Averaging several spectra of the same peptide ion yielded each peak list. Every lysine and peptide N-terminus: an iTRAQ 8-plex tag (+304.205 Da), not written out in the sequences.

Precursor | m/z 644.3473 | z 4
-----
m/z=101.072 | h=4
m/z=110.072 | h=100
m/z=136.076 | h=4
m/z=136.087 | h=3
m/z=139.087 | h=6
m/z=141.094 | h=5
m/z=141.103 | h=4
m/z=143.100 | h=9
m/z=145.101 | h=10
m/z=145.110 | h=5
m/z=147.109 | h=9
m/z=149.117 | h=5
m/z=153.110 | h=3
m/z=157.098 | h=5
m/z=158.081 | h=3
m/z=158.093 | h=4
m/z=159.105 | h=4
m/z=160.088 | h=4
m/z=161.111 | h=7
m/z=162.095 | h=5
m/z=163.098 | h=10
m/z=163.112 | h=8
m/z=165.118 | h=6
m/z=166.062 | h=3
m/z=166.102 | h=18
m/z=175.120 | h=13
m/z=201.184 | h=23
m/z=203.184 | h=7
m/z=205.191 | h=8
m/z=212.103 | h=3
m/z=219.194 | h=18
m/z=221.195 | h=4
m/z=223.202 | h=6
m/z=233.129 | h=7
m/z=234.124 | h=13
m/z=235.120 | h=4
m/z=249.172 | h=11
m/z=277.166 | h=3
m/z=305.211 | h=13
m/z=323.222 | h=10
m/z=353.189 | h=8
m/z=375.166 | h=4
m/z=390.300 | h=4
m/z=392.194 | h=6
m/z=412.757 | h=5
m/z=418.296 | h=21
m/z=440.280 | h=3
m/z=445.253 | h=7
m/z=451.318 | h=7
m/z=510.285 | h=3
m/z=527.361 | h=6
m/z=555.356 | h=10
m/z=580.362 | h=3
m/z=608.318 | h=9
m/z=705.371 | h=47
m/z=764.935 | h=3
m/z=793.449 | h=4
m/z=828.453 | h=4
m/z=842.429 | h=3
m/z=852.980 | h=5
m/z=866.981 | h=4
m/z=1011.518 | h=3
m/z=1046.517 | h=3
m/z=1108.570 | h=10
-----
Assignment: IHPDKDVDGFHPYNVGR
Reliability: 99%
Modified residues: only the fixed ones | Chemical formula: C102[13C]14H176N32[15N]2O32 | Calculated monoisotopic mass: 2573.3600 Da | Bond coverage: 9 of 16 | Protein: Bifunctional protein FolD (folD, P24186) | Protein positions: 114-130 | Stretches of unproven order: P3-D8, N14-G16
Annotation: 110.072 (Imm-H), 136.076 (Imm-Y), 157.098 (int(VG)), 158.093 (y1-NH3+), 175.120 (y1+), 235.120 (int(HP)), 305.211 (cleaved tag), 353.189 (y6++), 375.166 (int(PYN)), 390.300 (a1+), 418.296 (b1+), 445.253 (y4+), 527.361 (a2+), 555.356 (b2+), 608.318 (y5+), 705.371 (y6+), 764.935 (b8++), 793.449 (b9++), 842.429 (y7+), 866.981 (b10++), 1046.517 (y9+)

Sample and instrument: Biological source: Escherichia coli. For these spectra the fragmentation method was HCD.